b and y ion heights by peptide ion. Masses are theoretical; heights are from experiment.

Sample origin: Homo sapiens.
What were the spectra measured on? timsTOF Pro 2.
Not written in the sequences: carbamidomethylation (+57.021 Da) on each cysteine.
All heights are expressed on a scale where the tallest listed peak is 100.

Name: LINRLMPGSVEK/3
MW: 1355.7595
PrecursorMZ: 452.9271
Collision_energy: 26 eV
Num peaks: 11
276.155 45 y2
308.669 56 y6²⁺
375.224 24 y3
462.256 35 y4
497.319 58 b4
519.277 30 y5
565.803 100 y10²⁺
610.404 22 b5
616.330 97 y6
622.345 40 y11²⁺
741.444 36 b6

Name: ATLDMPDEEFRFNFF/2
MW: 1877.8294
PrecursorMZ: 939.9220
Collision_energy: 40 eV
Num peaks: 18
313.155 70 y2
401.203 76 b4
532.244 100 b5
574.266 65 y4
730.367 39 y5
744.323 81 b7
873.366 22 b8
877.436 31 y6
1002.408 50 b9
1006.478 45 y7
1135.521 17 y8
1250.548 56 y9
1305.578 27 b11
1347.600 58 y10
1452.646 30 b12
1478.641 39 y11
1566.689 62 b13
1593.668 29 y12

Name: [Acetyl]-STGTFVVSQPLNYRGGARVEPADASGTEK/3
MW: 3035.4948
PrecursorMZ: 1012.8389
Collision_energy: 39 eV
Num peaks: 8
536.235 88 b5
592.294 100 y6
635.304 61 b6
875.411 44 y9
1017.032 43 b19²⁺
1044.527 86 y20²⁺
1130.079 74 b21²⁺
1223.111 64 b23²⁺

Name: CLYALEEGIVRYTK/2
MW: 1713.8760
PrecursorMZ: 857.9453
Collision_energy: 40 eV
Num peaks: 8
274.122 86 b2
437.185 80 b3
567.325 20 y4
621.307 80 b5
666.393 100 y5
965.541 83 y8
1094.584 52 y9
1207.668 55 y10

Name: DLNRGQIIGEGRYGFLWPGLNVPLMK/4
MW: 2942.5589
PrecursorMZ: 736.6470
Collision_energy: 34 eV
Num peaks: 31
278.153 45 y2
294.183 59 y5²⁺
343.161 53 b3
399.217 45 b7²⁺
484.784 63 y9²⁺
488.290 36 y4
556.284 23 b5
577.823 70 y10²⁺
587.359 21 y5
684.342 23 b6
701.401 43 y6
736.410 37 y13²⁺
736.884 70 b13²⁺
765.395 53 b14²⁺
797.426 17 b7
814.486 9 y7
838.929 49 b15²⁺
871.507 56 y8
895.471 70 b16²⁺
895.992 29 y15²⁺
910.510 20 b8
924.503 28 y16²⁺
967.532 27 b9
968.560 100 y9
988.510 83 b17²⁺
989.024 33 y17²⁺
1017.535 6 y18²⁺
1065.548 25 b19²⁺
1153.596 25 b11
1154.639 29 y10
1333.714 27 b24²⁺

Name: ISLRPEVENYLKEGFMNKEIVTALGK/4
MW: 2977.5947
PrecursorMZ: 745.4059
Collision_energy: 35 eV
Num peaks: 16
398.240 68 b7²⁺
470.309 59 b4
479.800 62 y9²⁺
489.303 73 y5
588.372 100 y6
601.314 64 b10²⁺
696.404 48 b6
701.456 90 y7
704.387 81 y13²⁺
830.498 66 y8
832.956 49 y15²⁺
924.515 75 b8
1011.012 68 b17²⁺
1038.558 60 b9
1201.621 35 b10
1314.705 34 b11

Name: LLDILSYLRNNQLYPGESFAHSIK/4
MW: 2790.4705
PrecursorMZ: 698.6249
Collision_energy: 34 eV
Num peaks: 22
227.175 30 b2
342.202 29 b3
455.286 63 b4
484.288 27 y4
536.775 51 y10²⁺
555.325 40 y5
568.370 47 b5
618.306 82 y11²⁺
702.393 52 y6
722.401 44 b12²⁺
778.943 47 b13²⁺
789.425 30 y7
918.468 4 y8
930.971 63 y16²⁺
975.489 40 y9
1069.045 26 y18²⁺
1072.542 55 y10
1112.561 100 y19²⁺
1169.103 22 y20²⁺
1235.605 28 y11
1266.648 37 b22²⁺
1556.880 5 b13

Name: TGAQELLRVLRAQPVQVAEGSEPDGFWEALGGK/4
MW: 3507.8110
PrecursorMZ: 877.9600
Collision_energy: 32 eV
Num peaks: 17
374.240 54 y4
574.320 64 y6
588.788 91 y11²⁺
718.920 88 b13²⁺
760.399 62 y7
789.857 64 y15²⁺
816.981 62 b15²⁺
881.010 75 b16²⁺
930.544 52 b17²⁺
964.489 62 y9
966.063 42 b18²⁺
1030.584 100 b19²⁺
1059.095 65 b20²⁺
1102.611 59 b21²⁺
1167.132 64 b22²⁺
1176.568 76 y11
1449.664 29 y14

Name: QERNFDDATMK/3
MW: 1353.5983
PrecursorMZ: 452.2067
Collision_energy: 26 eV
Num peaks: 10
283.136 100 y5²⁺
379.201 67 y3
414.210 69 b3
450.238 74 y4
528.253 44 b4
565.265 65 y5
613.777 81 y10²⁺
680.292 57 y6
827.360 37 y7
905.375 15 b7

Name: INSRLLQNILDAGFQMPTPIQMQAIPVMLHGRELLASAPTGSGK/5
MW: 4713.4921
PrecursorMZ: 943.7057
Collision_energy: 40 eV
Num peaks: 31
470.272 100 b8²⁺
471.267 25 b4
526.814 38 b9²⁺
546.288 30 y6
583.356 61 b10²⁺
617.325 32 y7
640.870 25 b11²⁺
672.367 19 y14²⁺
676.388 41 b12²⁺
697.436 27 b6
704.357 39 y8
704.899 51 b13²⁺
740.897 60 y15²⁺
775.394 19 y9
778.433 34 b14²⁺
797.439 55 y16²⁺
825.494 47 b7
842.462 41 b15²⁺
907.983 36 b16²⁺
912.493 26 y18²⁺
939.537 27 b8
961.020 48 y19²⁺
1052.621 11 b9
1053.080 19 y21²⁺
1055.559 28 b19²⁺
1165.705 32 b10
1182.630 38 y23²⁺
1241.651 25 b22²⁺
1351.728 7 y26²⁺
1408.791 34 b13
1450.778 19 y28²⁺

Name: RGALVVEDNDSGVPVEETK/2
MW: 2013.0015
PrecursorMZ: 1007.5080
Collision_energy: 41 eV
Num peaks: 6
506.246 100 y4
702.367 69 y6
801.435 46 y7
858.457 66 y8
945.489 58 y9
1069.527 64 b10

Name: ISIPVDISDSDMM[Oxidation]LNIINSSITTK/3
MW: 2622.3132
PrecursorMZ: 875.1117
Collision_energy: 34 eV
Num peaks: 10
545.809 100 y10²⁺
549.324 44 y5
625.356 31 b6
636.356 21 y6
738.440 61 b7
863.483 48 y8
976.567 65 y9
1090.610 53 y10
1107.037 77 y20²⁺
1647.760 23 b15

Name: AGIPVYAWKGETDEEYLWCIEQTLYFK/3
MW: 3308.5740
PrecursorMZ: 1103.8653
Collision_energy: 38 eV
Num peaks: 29
294.181 41 y2
438.271 53 b5
457.245 75 y3
521.284 36 y8²⁺
570.329 63 y4
601.300 46 y9²⁺
601.334 25 b6
671.376 63 y5
672.372 31 b7
694.339 42 y10²⁺
750.881 47 y11²⁺
799.435 72 y6
823.888 32 b15²⁺
858.451 25 b8
905.420 53 b16²⁺
928.477 74 y7
961.962 64 b17²⁺
1041.562 5 y8
1043.567 32 b10
1055.002 100 b18²⁺
1135.017 32 b19²⁺
1191.559 35 b20²⁺
1201.592 48 y9
1226.573 36 y19²⁺
1256.080 63 b21²⁺
1355.131 7 y21²⁺
1387.672 16 y10
1388.684 6 b13
1427.176 23 b24²⁺